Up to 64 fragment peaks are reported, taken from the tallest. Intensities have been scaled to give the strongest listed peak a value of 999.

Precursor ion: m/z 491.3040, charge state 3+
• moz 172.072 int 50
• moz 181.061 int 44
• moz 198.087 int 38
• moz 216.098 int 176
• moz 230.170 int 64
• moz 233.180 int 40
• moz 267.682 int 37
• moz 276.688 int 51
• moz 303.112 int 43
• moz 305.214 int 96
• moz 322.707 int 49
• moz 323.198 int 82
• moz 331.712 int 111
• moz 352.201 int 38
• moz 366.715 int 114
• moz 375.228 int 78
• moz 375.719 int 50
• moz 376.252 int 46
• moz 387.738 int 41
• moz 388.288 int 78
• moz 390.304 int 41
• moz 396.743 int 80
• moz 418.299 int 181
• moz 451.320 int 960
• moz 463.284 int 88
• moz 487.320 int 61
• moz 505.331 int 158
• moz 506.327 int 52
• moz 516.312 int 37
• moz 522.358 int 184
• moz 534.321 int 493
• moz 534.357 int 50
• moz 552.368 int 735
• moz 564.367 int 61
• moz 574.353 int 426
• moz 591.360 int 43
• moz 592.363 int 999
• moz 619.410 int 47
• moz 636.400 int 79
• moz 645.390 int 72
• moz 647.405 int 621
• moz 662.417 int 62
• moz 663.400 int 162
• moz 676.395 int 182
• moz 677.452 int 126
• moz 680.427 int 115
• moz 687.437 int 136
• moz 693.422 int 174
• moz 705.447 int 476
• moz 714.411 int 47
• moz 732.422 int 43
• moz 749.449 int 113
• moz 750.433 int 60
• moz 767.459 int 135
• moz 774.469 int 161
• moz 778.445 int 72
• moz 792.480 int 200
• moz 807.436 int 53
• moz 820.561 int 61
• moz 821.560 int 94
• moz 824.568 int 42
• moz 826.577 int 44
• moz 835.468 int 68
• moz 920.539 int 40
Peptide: [+304.2071]-ISSISQTK[+304.2071] - 0.99
Chemical formula: C52[13C]14H116N12[15N]4O20; Theoretical neutral mass: 1470.8903 Da; Precursor mass error: -0.1 ppm; Share of listed intensity explained: 65%; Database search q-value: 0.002; Protein: Neurobeachin (Nbea, Q9EPN1); Protein positions: 1722-1729; Protein's organism: Mus musculus; Precursor neutral mass: 1470.890 Da
What each peak is: b3 (592.36), y1 (451.32), y2 (552.37), b4 (705.45), b3-18 (574.35), b5 (792.48), b1 (418.30), internal SQ (216.10), y3-17 (663.40), b5-18 (774.47), b2 (505.33), b4-18 (687.44), y4 (767.46), a4 (677.45), y3 (680.43), y4-18 (749.45), y3-18(2+) (331.71), intact tag (305.21), y6(3+) (323.20), y4-18(2+) (375.23), y3-18 (662.42), b2-18 (487.32), a3 (564.37), y4-17 (750.43), y2(2+) (276.69), y4-17(2+) (375.72), y2-18 (534.36), a1 (390.30), b6 (920.54), internal SQ-18 (198.09), y2-18(2+) (267.68)

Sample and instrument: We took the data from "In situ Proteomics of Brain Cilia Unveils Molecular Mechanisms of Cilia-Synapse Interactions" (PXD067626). Taxon: Mus musculus. Sample details: extract: streptavidin-enriched biotinylated proteins; fraction: fraction 9. Enzyme: trypsin. The data were collected using HCD fragmentation.